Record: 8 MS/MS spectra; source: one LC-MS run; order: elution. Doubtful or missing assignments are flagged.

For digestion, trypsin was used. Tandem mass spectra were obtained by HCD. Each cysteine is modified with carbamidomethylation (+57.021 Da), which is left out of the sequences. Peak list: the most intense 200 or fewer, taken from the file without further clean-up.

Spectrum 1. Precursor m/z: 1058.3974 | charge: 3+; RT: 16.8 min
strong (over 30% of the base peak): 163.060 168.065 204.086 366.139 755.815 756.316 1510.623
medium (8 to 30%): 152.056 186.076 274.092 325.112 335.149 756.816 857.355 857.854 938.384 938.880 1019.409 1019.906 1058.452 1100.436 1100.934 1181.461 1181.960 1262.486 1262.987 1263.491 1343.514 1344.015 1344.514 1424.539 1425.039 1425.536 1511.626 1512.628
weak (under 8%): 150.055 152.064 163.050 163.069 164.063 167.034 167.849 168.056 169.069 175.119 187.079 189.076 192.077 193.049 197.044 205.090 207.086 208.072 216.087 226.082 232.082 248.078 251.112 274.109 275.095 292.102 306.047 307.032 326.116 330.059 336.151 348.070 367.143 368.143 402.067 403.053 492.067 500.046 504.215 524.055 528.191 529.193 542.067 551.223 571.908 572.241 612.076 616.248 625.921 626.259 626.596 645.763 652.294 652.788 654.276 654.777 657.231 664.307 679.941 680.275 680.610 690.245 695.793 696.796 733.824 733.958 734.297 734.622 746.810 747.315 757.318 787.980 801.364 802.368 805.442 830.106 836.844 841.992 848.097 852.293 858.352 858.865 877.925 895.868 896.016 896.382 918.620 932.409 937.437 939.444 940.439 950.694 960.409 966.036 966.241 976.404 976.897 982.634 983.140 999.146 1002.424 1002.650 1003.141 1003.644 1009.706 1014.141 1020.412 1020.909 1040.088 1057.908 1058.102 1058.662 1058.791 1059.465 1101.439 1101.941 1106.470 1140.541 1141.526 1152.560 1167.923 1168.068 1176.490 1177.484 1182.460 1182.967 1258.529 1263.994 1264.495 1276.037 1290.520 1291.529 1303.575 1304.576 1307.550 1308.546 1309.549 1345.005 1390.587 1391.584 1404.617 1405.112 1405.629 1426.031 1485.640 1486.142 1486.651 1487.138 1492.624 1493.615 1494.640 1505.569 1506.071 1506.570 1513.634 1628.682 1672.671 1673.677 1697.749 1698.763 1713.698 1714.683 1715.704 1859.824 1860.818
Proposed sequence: SNSSMHITDCR with an N-glycan of about 1865 Da, composition not settled, taking the precursor as the M+1 isotope peak
Conf.: strong
Close rivals: none found
Measured neutral mass: 3172.170 Da
Peak labels: 204.086 [HexNAc], 755.815 [Y1++], 756.316 [Y1++ isotope], 168.065 [HexNAc-2H2O], 366.139 [HexHexNAc], 1510.623 [Y1], 1511.626 [Y1 isotope], 186.076 [HexNAc-H2O], 335.149 [y2], 857.355 [Y2++], 1100.934 [Y5++ isotope], 756.816 [Y1++ 2nd isotope], 857.854 [Y2++ isotope], 938.384 [Y3++], 1019.906 [Y4++ isotope], 1019.409 [Y4++], 938.880 [Y3++ isotope], 1100.436 [Y5++], 1512.628 [Y1 2nd isotope], 205.090 [HexNAc isotope], 1020.412 [Y4++ 2nd isotope], 528.191 [Hex2HexNAc], 858.352 [Y2++ 2nd isotope], 1101.439 [Y5++ 2nd isotope], 367.143 [HexHexNAc isotope], 625.921 [Y3+++], 1307.550 [Y0], 801.364 [y6], 757.318 [Y1++ 3rd isotope], 1308.546 [Y0 isotope], 551.223 [y4], 654.276 [Y0++], 664.307 [y5], 572.241 [Y2+++ isotope], 1101.941 [Y5++ 3rd isotope], 654.777 [Y0++ isotope], 1513.634 [Y1 3rd isotope], 734.297 [Y5+++ isotope], 1020.909 [Y4++ 3rd isotope], 169.069 [HexNAc-2H2O isotope], 626.596 [Y3+++ 2nd isotope], 679.941 [Y4+++], 626.259 [Y3+++ isotope], 733.958 [Y5+++], 680.275 [Y4+++ isotope], 1106.470 [y9], 175.119 [y1], 571.908 [Y2+++], 680.610 [Y4+++ 2nd isotope], 1309.549 [Y0 2nd isotope], 802.368 [y6 isotope], 529.193 [Hex2HexNAc isotope], 336.151 [y2 isotope], 187.079 [HexNAc-H2O isotope], 1713.698 [Y2], 368.143 [HexHexNAc 2nd isotope]

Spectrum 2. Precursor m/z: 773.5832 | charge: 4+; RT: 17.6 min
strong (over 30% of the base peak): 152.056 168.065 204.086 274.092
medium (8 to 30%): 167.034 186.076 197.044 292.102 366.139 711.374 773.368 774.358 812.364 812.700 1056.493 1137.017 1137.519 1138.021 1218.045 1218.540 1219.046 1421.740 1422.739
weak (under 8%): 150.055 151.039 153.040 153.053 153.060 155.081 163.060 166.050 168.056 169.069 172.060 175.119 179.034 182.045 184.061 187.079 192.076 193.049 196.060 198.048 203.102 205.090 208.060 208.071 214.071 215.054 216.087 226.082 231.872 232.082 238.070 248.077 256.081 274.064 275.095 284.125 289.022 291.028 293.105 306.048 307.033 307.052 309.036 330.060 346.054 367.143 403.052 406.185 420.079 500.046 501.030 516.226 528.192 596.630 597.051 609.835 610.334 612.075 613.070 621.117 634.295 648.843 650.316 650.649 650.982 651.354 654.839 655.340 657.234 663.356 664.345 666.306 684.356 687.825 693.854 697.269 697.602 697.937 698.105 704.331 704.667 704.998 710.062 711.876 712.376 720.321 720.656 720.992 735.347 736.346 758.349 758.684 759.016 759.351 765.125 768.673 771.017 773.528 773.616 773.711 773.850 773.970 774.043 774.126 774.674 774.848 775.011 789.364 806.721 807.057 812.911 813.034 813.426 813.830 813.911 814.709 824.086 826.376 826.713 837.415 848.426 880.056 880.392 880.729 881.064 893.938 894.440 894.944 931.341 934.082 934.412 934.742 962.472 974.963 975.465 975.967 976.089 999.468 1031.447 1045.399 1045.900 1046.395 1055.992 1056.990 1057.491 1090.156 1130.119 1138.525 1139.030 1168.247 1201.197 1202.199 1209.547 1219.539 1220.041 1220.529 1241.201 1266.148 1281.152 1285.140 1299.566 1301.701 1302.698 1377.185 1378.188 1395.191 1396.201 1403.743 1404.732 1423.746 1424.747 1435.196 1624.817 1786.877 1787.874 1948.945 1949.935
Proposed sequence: KKN[+1872.6505]ITLDCAR
Conf.: strong
Close rivals: none found
Calculated mass: 3090.3055 Da; Precursor mass error: -0.6 ppm; Matched intensity: 38%; Measured neutral mass: 3090.304 Da
Peak labels: 204.086 [HexNAc], 274.092 [NeuAc-H2O], 168.065 [HexNAc-2H2O], 366.139 [HexHexNAc], 186.076 [HexNAc-H2O], 1421.740 [Y1], 292.102 [NeuAc], 1422.739 [Y1 isotope], 711.374 [Y1++], 1056.493 [Y5++ isotope], 974.963 [Y4++], 711.876 [Y1++ isotope], 893.938 [Y3++], 1055.992 [Y5++], 975.465 [Y4++ isotope], 275.095 [NeuAc-H2O isotope], 1056.990 [Y5++ 2nd isotope], 975.967 [Y4++ 2nd isotope], 894.440 [Y3++ isotope], 1423.746 [Y1 2nd isotope], 812.911 [Y2++], 712.376 [Y1++ 2nd isotope], 205.090 [HexNAc isotope], 367.143 [HexHexNAc isotope], 406.185 [y3], 704.331 [Y5+++], 894.944 [Y3++ 2nd isotope], 735.347 [y6], 704.667 [Y5+++ isotope], 1424.747 [Y1 3rd isotope], 1057.491 [Y5++ 3rd isotope], 169.069 [HexNAc-2H2O isotope], 187.079 [HexNAc-H2O isotope], 1786.877 [Y3], 704.998 [Y5+++ 2nd isotope], 293.105 [NeuAc isotope], 609.835 [Y0++], 848.426 [y7], 175.119 [y1], 1624.817 [Y2], 962.472 [y8], 1948.945 [Y4], 634.295 [y5], 610.334 [Y0++ isotope], 528.192 [Hex2HexNAc], 736.346 [y6 isotope], 1787.874 [Y3 isotope], 1949.935 [Y4 isotope]

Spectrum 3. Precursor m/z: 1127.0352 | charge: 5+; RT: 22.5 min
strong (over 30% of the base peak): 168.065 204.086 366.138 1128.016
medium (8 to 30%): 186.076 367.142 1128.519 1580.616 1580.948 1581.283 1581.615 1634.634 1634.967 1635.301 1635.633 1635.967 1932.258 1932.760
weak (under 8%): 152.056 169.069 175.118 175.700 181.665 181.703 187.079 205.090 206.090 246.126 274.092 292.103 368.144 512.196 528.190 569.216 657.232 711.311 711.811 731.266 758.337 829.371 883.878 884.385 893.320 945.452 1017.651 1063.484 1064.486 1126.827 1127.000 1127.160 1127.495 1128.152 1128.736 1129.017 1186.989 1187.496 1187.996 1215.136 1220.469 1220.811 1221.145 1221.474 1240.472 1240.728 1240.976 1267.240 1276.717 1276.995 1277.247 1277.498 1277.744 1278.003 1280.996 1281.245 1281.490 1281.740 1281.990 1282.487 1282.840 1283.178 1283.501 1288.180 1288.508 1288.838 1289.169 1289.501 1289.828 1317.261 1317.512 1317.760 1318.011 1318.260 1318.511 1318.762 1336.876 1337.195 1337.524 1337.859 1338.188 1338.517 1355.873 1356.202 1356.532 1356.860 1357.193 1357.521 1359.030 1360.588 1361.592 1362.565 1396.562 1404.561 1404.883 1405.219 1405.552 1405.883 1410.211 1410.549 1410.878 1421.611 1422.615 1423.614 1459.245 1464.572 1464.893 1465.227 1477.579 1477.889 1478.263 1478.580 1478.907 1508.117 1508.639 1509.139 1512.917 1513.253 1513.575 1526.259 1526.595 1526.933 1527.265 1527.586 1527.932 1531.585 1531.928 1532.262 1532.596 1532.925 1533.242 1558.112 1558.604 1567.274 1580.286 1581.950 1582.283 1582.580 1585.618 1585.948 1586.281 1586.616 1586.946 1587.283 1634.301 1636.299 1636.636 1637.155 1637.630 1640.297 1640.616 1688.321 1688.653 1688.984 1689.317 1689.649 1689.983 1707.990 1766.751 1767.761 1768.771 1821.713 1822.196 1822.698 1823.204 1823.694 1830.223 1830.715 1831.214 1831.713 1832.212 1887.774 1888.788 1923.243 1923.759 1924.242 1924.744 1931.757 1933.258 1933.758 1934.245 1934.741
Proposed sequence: CIN[+1971.7189]GTCYCEEGFTGEDCGKPTCPHACHTQGR
Conf.: strong
Close rivals: none found
Calculated mass: 5630.1400 Da; Precursor mass error: -0.1 ppm; Matched intensity: 48%; Measured neutral mass: 5630.140 Da
Peak labels: 204.086 [HexNAc], 366.138 [HexHexNAc], 168.065 [HexNAc-2H2O], 186.076 [HexNAc-H2O], 367.142 [HexHexNAc isotope], 1932.760 [Y1++ 2nd isotope], 1932.258 [Y1++ isotope], 1288.838 [Y1+++ 2nd isotope], 205.090 [HexNAc isotope], 1933.258 [Y1++ 3rd isotope], 1288.508 [Y1+++ isotope], 1289.169 [Y1+++ 3rd isotope], 1356.532 [Y2+++ 2nd isotope], 169.069 [HexNAc-2H2O isotope], 1421.611 [y12], 1931.757 [Y1++], 1356.860 [Y2+++ 3rd isotope], 1422.615 [y12 isotope], 1356.202 [Y2+++ isotope], 528.190 [Hex2HexNAc], 1063.484 [y9], 1830.715 [Y0++ isotope], 1288.180 [Y1+++], 246.126 [a2], 1831.713 [Y0++ 3rd isotope], 1831.214 [Y0++ 2nd isotope], 187.079 [HexNAc-H2O isotope], 368.144 [HexHexNAc 2nd isotope], 1355.873 [Y2+++], 1766.751 [y15], 1830.223 [Y0++], 711.811 [y12++ isotope], 829.371 [y7], 1477.579 [y25++], 1423.614 [y12 2nd isotope], 1767.761 [y15 isotope], 512.196 [HexHexNAcFuc], 711.311 [y12++], 1404.561 [Y2+Fuc+++], 1064.486 [y9 isotope], 1768.771 [y15 2nd isotope]

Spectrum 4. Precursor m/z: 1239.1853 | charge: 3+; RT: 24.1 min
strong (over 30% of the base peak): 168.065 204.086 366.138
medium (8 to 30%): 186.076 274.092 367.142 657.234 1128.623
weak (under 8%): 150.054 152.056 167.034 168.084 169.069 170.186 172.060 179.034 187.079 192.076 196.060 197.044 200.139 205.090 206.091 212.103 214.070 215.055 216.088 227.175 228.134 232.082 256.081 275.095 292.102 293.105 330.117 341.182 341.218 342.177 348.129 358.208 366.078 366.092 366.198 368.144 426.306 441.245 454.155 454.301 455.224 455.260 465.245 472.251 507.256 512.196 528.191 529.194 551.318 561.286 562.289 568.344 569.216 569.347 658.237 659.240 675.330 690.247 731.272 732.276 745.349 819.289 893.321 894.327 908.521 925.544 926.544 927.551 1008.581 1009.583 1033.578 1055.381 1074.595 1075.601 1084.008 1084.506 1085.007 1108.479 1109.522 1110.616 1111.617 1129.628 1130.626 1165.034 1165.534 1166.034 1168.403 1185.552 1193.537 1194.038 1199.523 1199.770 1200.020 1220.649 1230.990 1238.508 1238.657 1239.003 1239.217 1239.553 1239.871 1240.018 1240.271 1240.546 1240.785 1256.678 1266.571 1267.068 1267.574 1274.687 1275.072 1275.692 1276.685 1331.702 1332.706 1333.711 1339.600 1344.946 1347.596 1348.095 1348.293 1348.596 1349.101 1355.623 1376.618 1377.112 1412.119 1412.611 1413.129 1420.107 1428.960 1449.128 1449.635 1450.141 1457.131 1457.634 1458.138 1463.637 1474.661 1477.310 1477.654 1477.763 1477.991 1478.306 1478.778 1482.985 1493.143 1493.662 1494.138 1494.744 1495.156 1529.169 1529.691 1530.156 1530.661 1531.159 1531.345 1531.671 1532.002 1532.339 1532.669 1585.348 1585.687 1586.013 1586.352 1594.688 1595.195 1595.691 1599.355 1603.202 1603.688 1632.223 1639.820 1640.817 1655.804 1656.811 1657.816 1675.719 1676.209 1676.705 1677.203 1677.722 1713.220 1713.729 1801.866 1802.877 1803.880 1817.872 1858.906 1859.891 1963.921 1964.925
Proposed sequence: LLNINPN[+2789.9993]K
Conf.: strong
Close rivals: none found
Calculated mass: 3714.5386 Da; Precursor mass error: -1.2 ppm; Matched intensity: 69%; Measured neutral mass: 3714.534 Da
Peak labels: 366.138 [HexHexNAc], 204.086 [HexNAc], 168.065 [HexNAc-2H2O], 186.076 [HexNAc-H2O], 274.092 [NeuAc-H2O], 367.142 [HexHexNAc isotope], 657.234 [HexHexNAcNeuAc], 1128.623 [Y1], 1274.687 [Y1+Fuc], 292.102 [NeuAc], 925.544 [Y0], 1129.628 [Y1 isotope], 1275.692 [Y1+Fuc isotope], 205.090 [HexNAc isotope], 169.069 [HexNAc-2H2O isotope], 658.237 [HexHexNAcNeuAc isotope], 528.191 [Hex2HexNAc], 926.544 [Y0 isotope], 1655.804 [Y4], 368.144 [HexHexNAc 2nd isotope], 358.208 [y3], 1331.702 [Y2], 341.182 [y3-NH3], 341.218 [b3], 1656.811 [Y4 isotope], 187.079 [HexNAc-H2O isotope], 1130.626 [Y1 2nd isotope], 512.196 [HexHexNAcFuc], 1276.685 [Y1+Fuc 2nd isotope], 1477.763 [Y2+Fuc], 275.095 [NeuAc-H2O isotope], 1478.778 [Y2+Fuc isotope], 1332.706 [Y2 isotope], 659.240 [HexHexNAcNeuAc 2nd isotope], 1657.816 [Y4 2nd isotope], 529.194 [Hex2HexNAc isotope], 200.139 [int. LN-CO], 342.177 [int. NIN], 1333.711 [Y2 2nd isotope], 212.103 [int. NP], 228.134 [int. LN], 927.551 [Y0 2nd isotope], 293.105 [NeuAc isotope], 206.091 [HexNAc 2nd isotope], 455.260 [int. LNIN]

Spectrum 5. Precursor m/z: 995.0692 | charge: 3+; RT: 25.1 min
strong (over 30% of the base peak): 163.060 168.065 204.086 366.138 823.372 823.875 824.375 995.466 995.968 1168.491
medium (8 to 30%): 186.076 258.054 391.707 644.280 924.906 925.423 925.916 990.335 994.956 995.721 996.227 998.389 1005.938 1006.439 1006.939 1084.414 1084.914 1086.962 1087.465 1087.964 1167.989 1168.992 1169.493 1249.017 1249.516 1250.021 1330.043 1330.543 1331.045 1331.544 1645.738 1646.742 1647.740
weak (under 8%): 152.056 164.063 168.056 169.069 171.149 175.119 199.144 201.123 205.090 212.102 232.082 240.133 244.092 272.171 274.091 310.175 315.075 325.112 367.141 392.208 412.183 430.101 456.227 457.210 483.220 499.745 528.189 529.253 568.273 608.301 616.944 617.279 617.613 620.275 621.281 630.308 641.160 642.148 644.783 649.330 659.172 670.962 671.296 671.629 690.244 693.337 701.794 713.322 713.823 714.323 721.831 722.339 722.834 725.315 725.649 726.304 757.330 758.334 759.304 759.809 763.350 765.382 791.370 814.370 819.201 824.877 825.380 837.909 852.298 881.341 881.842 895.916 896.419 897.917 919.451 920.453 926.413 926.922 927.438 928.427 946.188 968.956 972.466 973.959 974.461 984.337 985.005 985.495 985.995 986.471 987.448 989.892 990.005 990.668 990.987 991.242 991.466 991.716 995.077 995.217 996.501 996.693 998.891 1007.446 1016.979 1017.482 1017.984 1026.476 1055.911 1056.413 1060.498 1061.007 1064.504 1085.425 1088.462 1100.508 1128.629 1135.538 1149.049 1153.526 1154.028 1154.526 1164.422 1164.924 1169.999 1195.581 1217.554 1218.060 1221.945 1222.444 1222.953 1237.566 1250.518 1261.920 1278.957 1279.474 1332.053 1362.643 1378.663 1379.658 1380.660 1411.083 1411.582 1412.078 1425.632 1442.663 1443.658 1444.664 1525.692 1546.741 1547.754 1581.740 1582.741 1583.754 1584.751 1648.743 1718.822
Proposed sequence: DLN[+1540.5285]ETIHYM[+15.9949]YK
Conf.: strong
Close rivals: none found
Calculated mass: 2982.1833 Da; Precursor mass error: +0.8 ppm; Matched intensity: 47%; Measured neutral mass: 2982.186 Da
Peak labels: 204.086 [HexNAc], 823.875 [Y1++ isotope], 823.372 [Y1++], 168.065 [HexNAc-2H2O], 366.138 [HexHexNAc], 824.375 [Y1++ 2nd isotope], 1168.491 [Y5++ isotope], 1006.439 [Y3++ isotope], 1645.738 [Y1], 1646.742 [Y1 isotope], 186.076 [HexNAc-H2O], 1087.465 [Y4++ isotope], 1005.938 [Y3++], 1086.962 [Y4++], 1647.740 [Y1 2nd isotope], 1167.989 [Y5++], 1006.939 [Y3++ 2nd isotope], 1168.992 [Y5++ 2nd isotope], 1087.964 [Y4++ 2nd isotope], 924.906 [Y2++], 1169.493 [Y5++ 3rd isotope], 617.279 [Y2+++ isotope], 824.877 [Y1++ 3rd isotope], 1443.658 [Y0 isotope], 1442.663 [Y0], 528.189 [Hex2HexNAc], 205.090 [HexNAc isotope], 670.962 [Y3+++], 367.141 [HexHexNAc isotope], 757.330 [y5], 1007.446 [Y3++ 3rd isotope], 616.944 [Y2+++], 671.296 [Y3+++ isotope], 721.831 [Y0++], 671.629 [Y3+++ 2nd isotope], 201.123 [a2], 693.337 [y5-CH4SO], 1088.462 [Y4++ 3rd isotope], 169.069 [HexNAc-2H2O isotope], 758.334 [y5 isotope], 1444.664 [Y0 2nd isotope], 620.275 [y4], 1648.743 [Y1 3rd isotope], 722.339 [Y0++ isotope], 722.834 [Y0++ 2nd isotope], 457.210 [y3], 1100.508 [y8], 617.613 [Y2+++ 2nd isotope], 310.175 [y2], 621.281 [y4 isotope]

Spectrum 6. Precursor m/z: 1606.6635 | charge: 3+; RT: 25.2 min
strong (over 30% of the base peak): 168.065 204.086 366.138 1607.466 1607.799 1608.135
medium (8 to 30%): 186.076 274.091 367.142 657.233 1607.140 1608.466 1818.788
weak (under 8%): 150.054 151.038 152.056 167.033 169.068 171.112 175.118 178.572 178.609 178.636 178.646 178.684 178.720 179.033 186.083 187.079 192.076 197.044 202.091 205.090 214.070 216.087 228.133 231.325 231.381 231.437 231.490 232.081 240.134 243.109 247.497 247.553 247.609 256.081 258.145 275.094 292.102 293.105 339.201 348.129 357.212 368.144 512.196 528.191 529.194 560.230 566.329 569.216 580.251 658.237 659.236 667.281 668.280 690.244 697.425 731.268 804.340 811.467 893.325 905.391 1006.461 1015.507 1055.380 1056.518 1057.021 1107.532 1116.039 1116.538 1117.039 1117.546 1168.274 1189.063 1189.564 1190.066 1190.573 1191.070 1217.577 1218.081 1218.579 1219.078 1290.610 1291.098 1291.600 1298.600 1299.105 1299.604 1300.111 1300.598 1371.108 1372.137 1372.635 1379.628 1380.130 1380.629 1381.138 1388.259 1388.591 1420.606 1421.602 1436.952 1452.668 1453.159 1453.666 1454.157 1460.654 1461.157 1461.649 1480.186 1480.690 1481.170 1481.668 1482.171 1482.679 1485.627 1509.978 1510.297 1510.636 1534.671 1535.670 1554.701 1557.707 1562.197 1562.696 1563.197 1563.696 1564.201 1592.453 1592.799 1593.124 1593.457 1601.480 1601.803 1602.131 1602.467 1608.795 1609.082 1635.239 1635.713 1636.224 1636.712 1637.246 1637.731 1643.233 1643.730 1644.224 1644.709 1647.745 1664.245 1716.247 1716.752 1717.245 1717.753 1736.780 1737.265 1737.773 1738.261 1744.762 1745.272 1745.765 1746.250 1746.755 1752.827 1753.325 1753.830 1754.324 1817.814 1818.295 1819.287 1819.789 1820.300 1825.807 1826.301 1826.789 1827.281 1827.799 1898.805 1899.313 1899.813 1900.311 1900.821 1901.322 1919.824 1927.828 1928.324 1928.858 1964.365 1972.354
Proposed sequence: no reliable match
Measured neutral mass: 4816.969 Da

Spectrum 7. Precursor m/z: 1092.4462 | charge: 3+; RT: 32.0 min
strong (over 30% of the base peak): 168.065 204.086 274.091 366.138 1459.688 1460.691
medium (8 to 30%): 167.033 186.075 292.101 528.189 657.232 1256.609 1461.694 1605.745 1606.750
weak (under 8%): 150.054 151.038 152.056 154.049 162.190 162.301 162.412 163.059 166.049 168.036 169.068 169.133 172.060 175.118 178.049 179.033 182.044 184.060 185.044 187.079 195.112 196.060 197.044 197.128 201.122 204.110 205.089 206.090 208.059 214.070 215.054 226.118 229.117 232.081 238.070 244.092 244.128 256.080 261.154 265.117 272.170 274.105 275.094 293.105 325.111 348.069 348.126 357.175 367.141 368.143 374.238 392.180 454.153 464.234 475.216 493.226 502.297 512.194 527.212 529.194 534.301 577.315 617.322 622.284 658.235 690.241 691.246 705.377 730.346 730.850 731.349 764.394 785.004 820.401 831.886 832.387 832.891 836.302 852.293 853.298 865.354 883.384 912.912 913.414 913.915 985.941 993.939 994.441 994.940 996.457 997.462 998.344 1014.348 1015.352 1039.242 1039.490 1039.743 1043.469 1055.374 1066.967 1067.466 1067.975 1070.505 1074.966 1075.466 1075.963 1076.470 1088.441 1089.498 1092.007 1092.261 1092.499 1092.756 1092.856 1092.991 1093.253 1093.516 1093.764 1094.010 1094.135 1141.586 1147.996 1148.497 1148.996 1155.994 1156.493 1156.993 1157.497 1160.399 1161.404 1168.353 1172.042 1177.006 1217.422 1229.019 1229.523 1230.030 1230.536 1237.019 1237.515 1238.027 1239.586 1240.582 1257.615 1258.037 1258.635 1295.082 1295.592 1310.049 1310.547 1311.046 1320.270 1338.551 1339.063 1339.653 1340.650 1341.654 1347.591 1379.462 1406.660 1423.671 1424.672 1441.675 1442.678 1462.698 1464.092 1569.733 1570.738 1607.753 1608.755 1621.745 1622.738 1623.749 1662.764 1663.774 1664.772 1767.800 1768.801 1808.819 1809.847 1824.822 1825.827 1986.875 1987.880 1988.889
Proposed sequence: DIYTFDGALN[+2018.7084]K
Conf.: strong
Close rivals: none found
Calculated mass: 3274.3169 Da; Precursor mass error: -0.0 ppm; Matched intensity: 72%; Measured neutral mass: 3274.317 Da
Peak labels: 204.086 [HexNAc], 366.138 [HexHexNAc], 274.091 [NeuAc-H2O], 1459.688 [Y1], 168.065 [HexNAc-2H2O], 1460.691 [Y1 isotope], 186.075 [HexNAc-H2O], 292.101 [NeuAc], 1461.694 [Y1 2nd isotope], 657.232 [HexHexNAcNeuAc], 1256.609 [Y0], 1605.745 [Y1+Fuc], 528.189 [Hex2HexNAc], 1606.750 [Y1+Fuc isotope], 367.141 [HexHexNAc isotope], 205.089 [HexNAc isotope], 1257.615 [Y0 isotope], 993.939 [Y4++], 275.094 [NeuAc-H2O isotope], 994.441 [Y4++ isotope], 1075.466 [Y5++ isotope], 1607.753 [Y1+Fuc 2nd isotope], 1074.966 [Y5++], 658.235 [HexHexNAcNeuAc isotope], 169.068 [HexNAc-2H2O isotope], 913.414 [Y3++ isotope], 1462.698 [Y1 3rd isotope], 831.886 [Y2++], 994.940 [Y4++ 2nd isotope], 1662.764 [Y2], 912.912 [Y3++], 832.387 [Y2++ isotope], 229.117 [b2], 883.384 [b8], 201.122 [a2], 1986.875 [Y4], 529.194 [Hex2HexNAc isotope], 1663.774 [Y2 isotope], 1075.963 [Y5++ 2nd isotope], 730.346 [Y1++], 502.297 [y5], 293.105 [NeuAc isotope], 913.915 [Y3++ 2nd isotope], 187.079 [HexNAc-H2O isotope], 392.180 [b3], 261.154 [y2], 1824.822 [Y3], 1987.880 [Y4 isotope], 368.143 [HexHexNAc 2nd isotope], 475.216 [b4-H2O], 730.850 [Y1++ isotope], 1825.827 [Y3 isotope], 244.092 [int. DGA], 832.891 [Y2++ 2nd isotope], 1664.772 [Y2 2nd isotope], 1076.470 [Y5++ 3rd isotope], 265.117 [int. YT], 527.212 [int. YTFD], 357.175 [int. DGAL], 1608.755 [Y1+Fuc 3rd isotope], 1988.889 [Y4 2nd isotope], 206.090 [HexNAc 2nd isotope], 731.349 [Y1++ 2nd isotope]

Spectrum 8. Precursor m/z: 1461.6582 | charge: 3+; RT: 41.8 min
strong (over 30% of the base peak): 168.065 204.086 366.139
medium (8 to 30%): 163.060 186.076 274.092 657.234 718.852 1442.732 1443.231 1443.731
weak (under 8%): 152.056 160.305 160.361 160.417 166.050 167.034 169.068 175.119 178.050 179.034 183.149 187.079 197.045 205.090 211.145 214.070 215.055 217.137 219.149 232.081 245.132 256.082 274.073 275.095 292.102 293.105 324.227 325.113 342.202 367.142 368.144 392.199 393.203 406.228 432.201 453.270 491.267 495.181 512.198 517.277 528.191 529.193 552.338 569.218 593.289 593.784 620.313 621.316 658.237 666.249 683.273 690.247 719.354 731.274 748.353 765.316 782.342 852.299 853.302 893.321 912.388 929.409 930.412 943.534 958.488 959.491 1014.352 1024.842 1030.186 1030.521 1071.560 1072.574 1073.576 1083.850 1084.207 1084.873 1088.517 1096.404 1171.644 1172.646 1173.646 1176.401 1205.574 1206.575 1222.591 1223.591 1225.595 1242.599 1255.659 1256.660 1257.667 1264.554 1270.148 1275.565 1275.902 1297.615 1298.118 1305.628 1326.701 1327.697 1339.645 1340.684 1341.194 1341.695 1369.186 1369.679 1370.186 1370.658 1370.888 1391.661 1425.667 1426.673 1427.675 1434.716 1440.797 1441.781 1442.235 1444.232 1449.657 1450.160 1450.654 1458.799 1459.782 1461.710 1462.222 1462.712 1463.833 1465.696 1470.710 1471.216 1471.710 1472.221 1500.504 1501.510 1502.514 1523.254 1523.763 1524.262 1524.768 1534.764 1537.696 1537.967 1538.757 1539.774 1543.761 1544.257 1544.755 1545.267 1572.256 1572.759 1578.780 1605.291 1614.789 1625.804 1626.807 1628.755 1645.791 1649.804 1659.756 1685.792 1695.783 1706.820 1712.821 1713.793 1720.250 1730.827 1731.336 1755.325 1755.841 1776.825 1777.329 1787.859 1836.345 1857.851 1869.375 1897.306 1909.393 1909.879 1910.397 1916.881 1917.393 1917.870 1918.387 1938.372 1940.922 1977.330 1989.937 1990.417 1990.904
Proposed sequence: MLFVEPILEVSSLPTTNSTTNSATK, glycosylated (about 1703 Da of glycan, composition uncertain)
Conf.: strong
Close rivals: none found
Measured neutral mass: 4381.953 Da
Peak labels: 204.086 [HexNAc], 366.139 [HexHexNAc], 168.065 [HexNAc-2H2O], 186.076 [HexNAc-H2O], 1442.732 [Y1++ isotope], 1443.231 [Y1++ 2nd isotope], 1443.731 [Y1++ 3rd isotope], 1442.235 [Y1++], 205.090 [HexNAc isotope], 367.142 [HexHexNAc isotope], 528.191 [Hex2HexNAc], 1544.257 [Y2++ isotope], 245.132 [b2], 1544.755 [Y2++ 2nd isotope], 392.199 [b3], 1341.695 [Y0++ 2nd isotope], 169.068 [HexNAc-2H2O isotope], 453.270 [int. EPIL], 1327.697 [b12-H2O], 621.316 [y6], 620.313 [b5], 1458.799 [b13], 1222.591 [y12], 1340.684 [Y0++], 187.079 [HexNAc-H2O isotope], 217.137 [a2], 406.228 [y4], 1072.574 [b9], 552.338 [int. PILEV], 1223.591 [y12 isotope], 1171.644 [b10], 943.534 [b8], 529.193 [Hex2HexNAc isotope], 1543.761 [Y2++], 1545.267 [Y2++ 3rd isotope], 211.145 [int. PI], 1073.576 [b9 isotope], 491.267 [b4], 183.149 [int. PI-CO], 1440.797 [b13-H2O], 1172.646 [b10 isotope], 1341.194 [Y0++ isotope], 393.203 [b3 isotope], 342.202 [int. LEV], 324.227 [int. PIL], 368.144 [HexHexNAc 2nd isotope], 1173.646 [b10 2nd isotope]